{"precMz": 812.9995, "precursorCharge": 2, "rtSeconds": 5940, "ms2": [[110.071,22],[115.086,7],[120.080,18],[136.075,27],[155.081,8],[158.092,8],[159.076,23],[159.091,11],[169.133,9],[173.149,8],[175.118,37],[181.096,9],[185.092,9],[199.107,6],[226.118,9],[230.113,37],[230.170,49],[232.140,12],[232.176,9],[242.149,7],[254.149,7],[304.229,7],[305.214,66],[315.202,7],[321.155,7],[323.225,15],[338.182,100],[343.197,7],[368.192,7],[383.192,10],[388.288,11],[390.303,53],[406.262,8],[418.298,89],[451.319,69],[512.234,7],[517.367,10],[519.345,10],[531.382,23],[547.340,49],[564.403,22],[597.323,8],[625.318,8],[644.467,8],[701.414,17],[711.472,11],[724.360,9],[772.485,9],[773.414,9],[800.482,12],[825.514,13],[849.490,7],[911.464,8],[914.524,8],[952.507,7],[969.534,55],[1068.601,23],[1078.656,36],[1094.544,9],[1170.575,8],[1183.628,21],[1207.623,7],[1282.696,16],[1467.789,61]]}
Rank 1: (+304.21)-IEPGVNFLK(+304.21) (prob. 99%)
Theoretical neutral mass: 1623.9845 Da
From protein: Vesicular integral-membrane protein VIP36 (Lman2, Q9DBH5)
Protein's organism: Mus musculus
Residues the ladder does not order: P3-G4
Fragment assignments: 418.298 = b1, 451.319 = y1, 305.214 = whole tag, 390.303 = a1, 547.340 = b2, 1078.656 = y7, 564.403 = y2, 120.080 = immonium F, 701.414 = b4, 825.514 = y4, 800.482 = b5, 711.472 = y3, 383.192 = int. EPGV, 519.345 = a2, 772.485 = a5, 914.524 = b6, 368.192 = int. PGVN, 254.149 = int. PGV

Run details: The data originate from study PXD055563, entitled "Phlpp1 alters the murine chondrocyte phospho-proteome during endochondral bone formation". The sample analysed here came from Mus musculus. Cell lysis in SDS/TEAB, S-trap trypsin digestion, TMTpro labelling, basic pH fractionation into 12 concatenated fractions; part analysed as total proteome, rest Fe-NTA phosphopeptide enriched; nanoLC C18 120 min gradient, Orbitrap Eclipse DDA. The sample: material: chondrocytes; extract: total protein (unenriched); fraction: 02. Peptides were produced with trypsin as the protease.